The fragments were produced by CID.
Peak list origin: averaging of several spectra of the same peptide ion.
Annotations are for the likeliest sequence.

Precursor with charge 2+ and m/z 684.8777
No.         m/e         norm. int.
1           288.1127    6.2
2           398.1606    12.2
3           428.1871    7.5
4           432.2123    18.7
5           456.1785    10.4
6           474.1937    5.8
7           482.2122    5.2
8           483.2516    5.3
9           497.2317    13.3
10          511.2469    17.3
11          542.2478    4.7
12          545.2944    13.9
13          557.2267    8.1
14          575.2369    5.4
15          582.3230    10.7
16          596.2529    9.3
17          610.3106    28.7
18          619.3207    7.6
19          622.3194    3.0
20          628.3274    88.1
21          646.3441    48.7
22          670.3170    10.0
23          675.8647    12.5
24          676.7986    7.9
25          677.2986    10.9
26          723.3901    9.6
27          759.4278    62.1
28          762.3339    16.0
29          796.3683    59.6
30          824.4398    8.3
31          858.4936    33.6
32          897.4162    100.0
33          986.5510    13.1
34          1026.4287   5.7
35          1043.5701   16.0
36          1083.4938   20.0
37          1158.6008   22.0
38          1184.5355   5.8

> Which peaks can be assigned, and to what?
| m/z | ion |
|---|---|
| 432.21 | y4 |
| 545.29 | y5 |
| 646.34 | y6 |
| 759.43 | y7 |
| 858.49 | y8 |
| 986.55 | y9 |
| 1043.57 | y10 |
| 1158.60 | y11 |
| 628.33 | y12++ |
| 511.25 | b5 |
| 610.31 | b6 |
| 723.39 | b7 |
| 824.44 | b8 |
| 619.32 | y12-H2O++ |
| 483.25 | a5 |
| 582.32 | a6 |
| 675.86 | p-H2O++ |
| 398.16 | int(PDGQ) |
| 497.23 | int(PDGQV) |

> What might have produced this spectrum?
LPDGQVITIGAER - high

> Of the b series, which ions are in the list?
b5, b6, b7 and b8.

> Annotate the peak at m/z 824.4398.
Assignment for m/z 824.4398: b8, i.e. the first 8 residues (LPDGQVIT), charge 1+.

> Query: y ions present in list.
y4, y5, y6, y7, y8, y9, y10, y11 and y12.